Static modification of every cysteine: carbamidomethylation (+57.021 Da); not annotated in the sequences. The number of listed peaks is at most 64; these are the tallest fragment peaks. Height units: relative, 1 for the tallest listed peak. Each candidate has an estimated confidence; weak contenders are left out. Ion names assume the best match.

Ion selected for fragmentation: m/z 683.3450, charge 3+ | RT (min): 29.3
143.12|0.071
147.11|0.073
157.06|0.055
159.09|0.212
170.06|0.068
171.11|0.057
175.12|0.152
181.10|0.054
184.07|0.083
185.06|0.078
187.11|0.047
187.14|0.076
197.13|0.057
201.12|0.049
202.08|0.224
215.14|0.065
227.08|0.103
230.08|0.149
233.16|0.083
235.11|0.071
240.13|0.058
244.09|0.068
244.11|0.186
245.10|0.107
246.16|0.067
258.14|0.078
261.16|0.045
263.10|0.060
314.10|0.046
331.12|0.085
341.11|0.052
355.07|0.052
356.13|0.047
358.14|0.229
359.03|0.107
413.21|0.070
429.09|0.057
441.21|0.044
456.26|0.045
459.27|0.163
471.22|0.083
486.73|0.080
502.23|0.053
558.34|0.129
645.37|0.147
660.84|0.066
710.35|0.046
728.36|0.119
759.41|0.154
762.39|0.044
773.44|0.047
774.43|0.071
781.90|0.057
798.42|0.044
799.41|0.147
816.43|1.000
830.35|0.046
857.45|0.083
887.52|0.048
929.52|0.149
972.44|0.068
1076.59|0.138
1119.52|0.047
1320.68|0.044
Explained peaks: 816.43 (y8), 358.14 (b3), 202.08 (a2), 459.27 (y4), 759.41 (y7), 175.12 (y1), 230.08 (b2), 929.52 (y9), 645.37 (y6), 799.41 (y8-NH3), 1076.59 (y10), 558.34 (y5), 728.36 (b6), 245.10 (PM[Oxidation] internal), 233.16 (FL-CO internal), 471.22 (b4), 486.73 (b8²⁺), 258.14 (KE internal), 143.12 (LG-CO internal), 413.21 (b7²⁺), 244.09 (DQ internal), 972.44 (b8), 246.16 (y2), 660.84 (y12²⁺), 240.13 (KE-H2O internal), 171.11 (LG internal), 502.23 (KEPM[Oxidation] internal), 341.11 (b3-NH3), 1119.52 (b9), 187.11 (SV internal), 710.35 (b6-H2O), 456.26 (y9-H2O²⁺), 261.16 (FL internal), 1320.68 (y12), 798.42 (y8-H2O)
Rank 1: NDQLKEPM[Oxidation]FLGNSVNVAR
P(correct): 99%
Also possible: none
PTMs: oxidation on M8; Formula: C87H142N26O29S; Calculated monoisotopic mass: 2047.0157 Da; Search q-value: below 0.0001; Protein match: ribonucleoside-diphosphate reductase (nrdB, B6EN44); Location: 11-28; Organism: Aliivibrio salmonicida; Order not shown by the fragments: N1-D2, K5-E6, N15-V16

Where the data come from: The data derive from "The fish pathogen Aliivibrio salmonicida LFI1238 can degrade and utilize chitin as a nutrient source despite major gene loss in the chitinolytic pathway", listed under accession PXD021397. Species sampled: Aliivibrio salmonicida LFI1238. Recorded for this sample: strain: LFI1238; medium: minimal medium with 1% beta-chitin as sole carbon source; time: mid-exponential phase. Cleaved with trypsin. Instrument and fragmentation method: Q Exactive, HCD.